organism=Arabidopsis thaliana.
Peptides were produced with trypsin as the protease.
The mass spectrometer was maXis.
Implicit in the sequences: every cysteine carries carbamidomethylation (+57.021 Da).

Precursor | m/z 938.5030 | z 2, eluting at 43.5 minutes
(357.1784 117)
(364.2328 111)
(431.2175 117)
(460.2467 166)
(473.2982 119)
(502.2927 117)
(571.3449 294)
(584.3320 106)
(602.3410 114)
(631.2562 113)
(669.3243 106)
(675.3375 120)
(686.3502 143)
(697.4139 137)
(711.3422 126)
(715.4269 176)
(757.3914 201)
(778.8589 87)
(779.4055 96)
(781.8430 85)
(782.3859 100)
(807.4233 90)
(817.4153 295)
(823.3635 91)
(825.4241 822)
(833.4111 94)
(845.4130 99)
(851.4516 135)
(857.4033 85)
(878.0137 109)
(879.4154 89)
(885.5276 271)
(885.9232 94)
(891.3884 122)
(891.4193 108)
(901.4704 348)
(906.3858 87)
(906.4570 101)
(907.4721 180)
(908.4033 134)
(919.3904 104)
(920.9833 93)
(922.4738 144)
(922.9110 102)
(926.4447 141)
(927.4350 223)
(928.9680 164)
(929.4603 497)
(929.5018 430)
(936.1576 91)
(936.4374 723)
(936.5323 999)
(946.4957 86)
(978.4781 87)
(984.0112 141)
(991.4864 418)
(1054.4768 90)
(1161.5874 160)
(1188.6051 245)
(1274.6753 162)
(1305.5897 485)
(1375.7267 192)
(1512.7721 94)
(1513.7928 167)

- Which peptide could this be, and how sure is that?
  ILHHTIGLPDFSQELR [very strong]

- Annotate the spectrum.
    825.4241 y14^2+
  929.5018 precursor-18^2+
  991.4864 y8
  885.5276 b8
  1375.7267 y12
  715.4269 b6
  1274.6753 y11
  1161.5874 y10
  697.4139 b6-18
  851.4516 b15^2+
  602.3410 b5
  364.2328 b3
  584.3320 b5-18
  779.4055 y6
  1512.7721 y13

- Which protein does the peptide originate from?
  Pyruvate decarboxylase 3 (PDC3, Q9M039), residues 138 to 153; it is shared, with other genes numbering 9.